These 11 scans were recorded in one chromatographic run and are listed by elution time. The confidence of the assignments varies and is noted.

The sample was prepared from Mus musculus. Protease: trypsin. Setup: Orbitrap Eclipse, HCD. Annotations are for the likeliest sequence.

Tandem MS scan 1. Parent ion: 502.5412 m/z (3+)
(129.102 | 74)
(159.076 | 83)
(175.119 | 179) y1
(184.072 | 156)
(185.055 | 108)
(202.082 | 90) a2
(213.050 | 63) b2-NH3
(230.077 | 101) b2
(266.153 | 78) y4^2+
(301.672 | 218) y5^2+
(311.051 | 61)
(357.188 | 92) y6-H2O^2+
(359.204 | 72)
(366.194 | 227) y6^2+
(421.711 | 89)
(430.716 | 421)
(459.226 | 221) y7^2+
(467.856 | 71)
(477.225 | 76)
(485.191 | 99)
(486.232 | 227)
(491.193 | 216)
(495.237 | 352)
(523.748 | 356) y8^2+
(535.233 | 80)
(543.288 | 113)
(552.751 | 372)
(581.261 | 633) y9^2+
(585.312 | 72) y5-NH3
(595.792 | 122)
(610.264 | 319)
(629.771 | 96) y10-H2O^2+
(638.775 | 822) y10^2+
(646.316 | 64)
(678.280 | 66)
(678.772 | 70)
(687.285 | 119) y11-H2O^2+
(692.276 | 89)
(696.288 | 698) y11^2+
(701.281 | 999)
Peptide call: NDDDEE[Carbamidomethyl]EAARER
Estimated probability: 0.25
Competing matches: NDDD[Carbamidomethyl]EEEAARER (prob. 0.15); NDDDE[Carbamidomethyl]EEAARER (prob. 0.15); NDD[Carbamidomethyl]DEEEAARER (prob. 0.15)
The doubt is over which residue is modified.

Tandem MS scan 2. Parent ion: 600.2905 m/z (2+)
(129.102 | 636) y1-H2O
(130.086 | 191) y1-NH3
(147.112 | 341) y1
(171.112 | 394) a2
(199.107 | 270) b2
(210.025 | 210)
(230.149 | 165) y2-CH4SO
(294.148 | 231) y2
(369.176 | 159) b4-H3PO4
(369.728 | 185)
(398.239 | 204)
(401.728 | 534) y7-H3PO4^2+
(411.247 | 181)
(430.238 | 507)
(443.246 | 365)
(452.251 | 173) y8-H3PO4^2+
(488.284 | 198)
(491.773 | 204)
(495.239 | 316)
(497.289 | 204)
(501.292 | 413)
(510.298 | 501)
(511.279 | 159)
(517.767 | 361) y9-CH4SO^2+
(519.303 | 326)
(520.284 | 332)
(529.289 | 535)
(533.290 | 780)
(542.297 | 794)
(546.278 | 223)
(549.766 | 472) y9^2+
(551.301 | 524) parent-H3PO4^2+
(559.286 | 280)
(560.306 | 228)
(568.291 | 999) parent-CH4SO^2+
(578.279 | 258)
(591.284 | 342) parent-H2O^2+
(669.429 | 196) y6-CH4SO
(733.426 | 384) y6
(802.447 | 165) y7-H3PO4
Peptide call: TPTS[Phospho]PKTLM[Oxidation]K
Estimated probability: 0.99
Calculated mass: 1198.5669 Da
Intensity explained: 47%
Source protein: Tight junction protein 1 (Tjp1, P39447)
Protein positions: 1564-1573
Organism: Mus musculus

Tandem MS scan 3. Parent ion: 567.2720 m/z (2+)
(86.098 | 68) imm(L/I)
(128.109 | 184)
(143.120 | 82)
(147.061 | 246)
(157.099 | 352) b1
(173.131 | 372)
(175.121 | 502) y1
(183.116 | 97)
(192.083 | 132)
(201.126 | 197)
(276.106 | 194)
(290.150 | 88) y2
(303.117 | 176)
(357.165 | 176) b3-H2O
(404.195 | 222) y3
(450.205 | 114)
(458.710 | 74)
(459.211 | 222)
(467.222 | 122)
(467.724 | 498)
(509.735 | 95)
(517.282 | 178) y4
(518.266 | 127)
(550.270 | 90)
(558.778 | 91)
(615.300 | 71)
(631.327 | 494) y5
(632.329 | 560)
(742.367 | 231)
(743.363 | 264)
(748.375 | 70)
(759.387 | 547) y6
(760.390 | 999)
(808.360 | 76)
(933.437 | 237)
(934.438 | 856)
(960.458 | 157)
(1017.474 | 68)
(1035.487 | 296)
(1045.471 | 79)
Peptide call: [Carbamidomethyl]-VAM[Oxidation]QNLNDR
Estimated probability: 0.90
Calculated mass: 1132.5295 Da
Intensity explained: 27%
Source protein: Keratin, type I cytoskeletal 26 (Krt26, Q3TRJ4)
Protein positions: 82-90
Organism: Mus musculus

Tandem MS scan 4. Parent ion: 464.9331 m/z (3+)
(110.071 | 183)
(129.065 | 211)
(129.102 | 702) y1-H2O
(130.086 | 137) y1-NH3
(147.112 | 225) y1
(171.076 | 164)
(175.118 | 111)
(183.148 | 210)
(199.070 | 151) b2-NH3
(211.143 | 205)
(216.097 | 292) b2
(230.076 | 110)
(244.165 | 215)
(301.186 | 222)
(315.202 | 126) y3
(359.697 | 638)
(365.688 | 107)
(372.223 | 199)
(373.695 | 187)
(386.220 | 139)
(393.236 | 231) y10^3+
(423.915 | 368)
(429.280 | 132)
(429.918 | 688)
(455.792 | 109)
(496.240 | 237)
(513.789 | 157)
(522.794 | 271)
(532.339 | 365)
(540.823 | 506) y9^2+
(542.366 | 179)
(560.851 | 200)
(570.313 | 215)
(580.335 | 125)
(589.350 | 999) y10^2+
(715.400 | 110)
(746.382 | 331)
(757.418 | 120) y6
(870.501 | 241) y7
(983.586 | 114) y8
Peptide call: TNPPLIQE[Carbamidomethyl]KPAK
Estimated probability: 0.50
Competing matches: TNPPLIQEK[Carbamidomethyl]PAK (prob. 0.25)
The doubt is over which residue is modified.

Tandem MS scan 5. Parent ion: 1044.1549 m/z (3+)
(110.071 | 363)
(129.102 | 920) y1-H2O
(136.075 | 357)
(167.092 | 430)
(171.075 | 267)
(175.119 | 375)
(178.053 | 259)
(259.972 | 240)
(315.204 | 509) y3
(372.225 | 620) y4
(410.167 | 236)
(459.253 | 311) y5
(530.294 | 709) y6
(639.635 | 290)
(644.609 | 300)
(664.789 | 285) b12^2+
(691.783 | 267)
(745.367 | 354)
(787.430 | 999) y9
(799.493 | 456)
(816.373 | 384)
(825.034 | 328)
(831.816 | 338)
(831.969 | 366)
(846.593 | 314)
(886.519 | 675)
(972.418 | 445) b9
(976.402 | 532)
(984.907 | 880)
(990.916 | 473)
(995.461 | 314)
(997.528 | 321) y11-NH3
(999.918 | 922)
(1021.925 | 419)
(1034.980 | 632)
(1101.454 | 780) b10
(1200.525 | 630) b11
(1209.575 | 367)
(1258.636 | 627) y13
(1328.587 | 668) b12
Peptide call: [Carbamidomethyl]-GTGGNQREDEVQAGDTTVEDQVGTVASGPAK
Estimated probability: 0.15
Competing matches: GTGGNQRED[Carbamidomethyl]EVQAGDTTVEDQVGTVASGPAK (prob. 0.10); GTGGNQRE[Carbamidomethyl]DEVQAGDTTVEDQVGTVASGPAK (prob. 0.10)
The doubt is over which residue is modified.

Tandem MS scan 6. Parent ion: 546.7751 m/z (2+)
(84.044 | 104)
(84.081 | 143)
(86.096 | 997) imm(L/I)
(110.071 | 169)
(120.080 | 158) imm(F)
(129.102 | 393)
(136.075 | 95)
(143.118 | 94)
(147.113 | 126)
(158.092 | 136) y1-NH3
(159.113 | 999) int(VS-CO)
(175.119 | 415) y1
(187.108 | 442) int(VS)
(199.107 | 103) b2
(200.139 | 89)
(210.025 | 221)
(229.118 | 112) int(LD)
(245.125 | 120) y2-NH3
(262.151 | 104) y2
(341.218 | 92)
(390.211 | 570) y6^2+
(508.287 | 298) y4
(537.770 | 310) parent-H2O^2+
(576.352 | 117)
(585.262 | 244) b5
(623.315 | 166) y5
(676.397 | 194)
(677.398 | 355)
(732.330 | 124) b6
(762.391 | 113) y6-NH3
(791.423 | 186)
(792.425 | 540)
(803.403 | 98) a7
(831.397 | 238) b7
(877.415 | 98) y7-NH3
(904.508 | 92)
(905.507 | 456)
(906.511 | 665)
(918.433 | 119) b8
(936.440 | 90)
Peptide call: [Formyl]-GLDRDFVSR
Estimated probability: 0.70

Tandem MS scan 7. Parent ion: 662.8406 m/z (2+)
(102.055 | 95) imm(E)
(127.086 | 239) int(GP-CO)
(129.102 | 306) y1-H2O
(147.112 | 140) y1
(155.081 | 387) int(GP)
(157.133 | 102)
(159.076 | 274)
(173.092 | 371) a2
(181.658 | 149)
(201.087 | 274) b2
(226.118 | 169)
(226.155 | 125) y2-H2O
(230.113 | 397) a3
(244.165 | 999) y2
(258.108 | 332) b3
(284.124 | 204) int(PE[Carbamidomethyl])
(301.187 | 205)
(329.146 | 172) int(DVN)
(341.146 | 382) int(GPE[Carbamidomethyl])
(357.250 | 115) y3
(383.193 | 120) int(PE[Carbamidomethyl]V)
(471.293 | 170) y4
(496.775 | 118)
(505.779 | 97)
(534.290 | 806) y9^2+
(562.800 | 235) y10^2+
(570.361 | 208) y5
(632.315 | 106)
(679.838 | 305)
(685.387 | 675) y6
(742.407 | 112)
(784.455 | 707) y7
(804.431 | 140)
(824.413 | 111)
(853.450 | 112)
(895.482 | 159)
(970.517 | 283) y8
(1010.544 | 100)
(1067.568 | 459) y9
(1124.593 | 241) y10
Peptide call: AEGPE[Carbamidomethyl]VDVNLPK
Estimated probability: 0.75

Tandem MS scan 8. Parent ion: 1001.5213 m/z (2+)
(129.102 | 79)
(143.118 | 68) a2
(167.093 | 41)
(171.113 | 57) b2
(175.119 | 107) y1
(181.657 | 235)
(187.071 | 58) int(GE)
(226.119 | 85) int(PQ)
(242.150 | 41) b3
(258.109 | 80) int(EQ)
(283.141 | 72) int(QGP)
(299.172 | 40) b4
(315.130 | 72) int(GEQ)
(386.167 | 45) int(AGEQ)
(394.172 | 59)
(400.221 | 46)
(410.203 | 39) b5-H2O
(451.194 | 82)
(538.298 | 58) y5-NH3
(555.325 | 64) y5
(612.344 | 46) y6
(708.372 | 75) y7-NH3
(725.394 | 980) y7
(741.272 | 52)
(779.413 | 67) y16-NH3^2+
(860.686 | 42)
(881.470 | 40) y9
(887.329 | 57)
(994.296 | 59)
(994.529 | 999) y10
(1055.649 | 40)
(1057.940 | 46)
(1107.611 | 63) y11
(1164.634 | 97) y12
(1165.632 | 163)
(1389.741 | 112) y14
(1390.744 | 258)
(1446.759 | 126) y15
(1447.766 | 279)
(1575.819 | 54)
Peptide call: GIAGEQGPQGLP[Oxidation]GVP[Oxidation]GPP[Oxidation]GLR
Estimated probability: 0.70

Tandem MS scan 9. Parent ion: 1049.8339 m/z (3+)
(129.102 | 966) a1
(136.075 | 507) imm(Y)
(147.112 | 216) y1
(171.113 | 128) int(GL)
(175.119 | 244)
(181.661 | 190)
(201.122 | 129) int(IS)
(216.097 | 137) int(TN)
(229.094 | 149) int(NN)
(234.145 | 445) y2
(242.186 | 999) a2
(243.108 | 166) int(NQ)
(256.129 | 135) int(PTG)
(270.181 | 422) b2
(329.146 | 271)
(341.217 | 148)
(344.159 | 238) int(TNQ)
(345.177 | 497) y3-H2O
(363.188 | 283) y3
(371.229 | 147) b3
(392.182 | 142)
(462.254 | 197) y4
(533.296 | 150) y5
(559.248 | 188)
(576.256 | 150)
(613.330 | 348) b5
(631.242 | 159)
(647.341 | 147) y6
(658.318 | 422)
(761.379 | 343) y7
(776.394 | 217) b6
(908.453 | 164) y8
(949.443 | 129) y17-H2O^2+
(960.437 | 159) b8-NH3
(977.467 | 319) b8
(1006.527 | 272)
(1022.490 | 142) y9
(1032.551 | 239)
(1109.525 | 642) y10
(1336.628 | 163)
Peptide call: [Carbamidomethyl]-VITNQYNSPTGLYSSENISNFNNAVESK
Estimated probability: 0.70

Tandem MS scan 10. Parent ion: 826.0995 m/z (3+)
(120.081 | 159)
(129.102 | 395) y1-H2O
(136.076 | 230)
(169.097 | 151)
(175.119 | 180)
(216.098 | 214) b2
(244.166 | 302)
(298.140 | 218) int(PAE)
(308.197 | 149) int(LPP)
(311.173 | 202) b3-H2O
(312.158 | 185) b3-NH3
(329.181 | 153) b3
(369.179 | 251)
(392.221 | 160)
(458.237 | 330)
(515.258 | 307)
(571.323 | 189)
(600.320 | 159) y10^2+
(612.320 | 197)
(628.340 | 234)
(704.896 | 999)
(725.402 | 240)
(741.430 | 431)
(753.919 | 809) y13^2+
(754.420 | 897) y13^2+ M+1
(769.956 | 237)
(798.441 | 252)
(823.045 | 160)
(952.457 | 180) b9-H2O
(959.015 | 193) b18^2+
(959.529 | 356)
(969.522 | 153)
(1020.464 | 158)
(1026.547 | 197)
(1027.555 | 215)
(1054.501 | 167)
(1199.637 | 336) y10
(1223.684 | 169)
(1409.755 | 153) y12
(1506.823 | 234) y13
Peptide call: QSLAC[Carbamidomethyl]PAELPPLPSGLERD[Carbamidomethyl]QIK
Estimated probability: 0.20
Competing matches: QSLAC[Carbamidomethyl]PAELPPLPSGLE[Carbamidomethyl]RDQIK (prob. 0.20)
The doubt is over which residue is modified.

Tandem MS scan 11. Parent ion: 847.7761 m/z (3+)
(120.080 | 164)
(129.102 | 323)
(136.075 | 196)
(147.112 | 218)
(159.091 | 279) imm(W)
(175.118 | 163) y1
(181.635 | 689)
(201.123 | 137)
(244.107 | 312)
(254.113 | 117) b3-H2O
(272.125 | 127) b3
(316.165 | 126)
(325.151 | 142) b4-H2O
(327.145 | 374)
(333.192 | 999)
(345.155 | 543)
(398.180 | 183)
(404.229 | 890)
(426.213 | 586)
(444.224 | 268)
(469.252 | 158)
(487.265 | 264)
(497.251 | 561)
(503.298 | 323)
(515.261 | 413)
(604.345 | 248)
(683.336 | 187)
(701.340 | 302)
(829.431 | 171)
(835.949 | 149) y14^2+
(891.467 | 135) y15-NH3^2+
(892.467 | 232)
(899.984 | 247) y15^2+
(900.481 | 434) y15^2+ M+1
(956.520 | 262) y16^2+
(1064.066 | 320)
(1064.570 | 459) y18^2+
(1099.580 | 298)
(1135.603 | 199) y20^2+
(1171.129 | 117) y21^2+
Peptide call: EAAAASQ[Deamidated]IQALNSQLEEAWVVRR
Estimated probability: 0.70
Competing matches: EAAAASQIQALNSQLEEAWVVRR picked at isotope +1 (prob. 0.15)
Either deamidation, or the instrument picked a heavier isotope.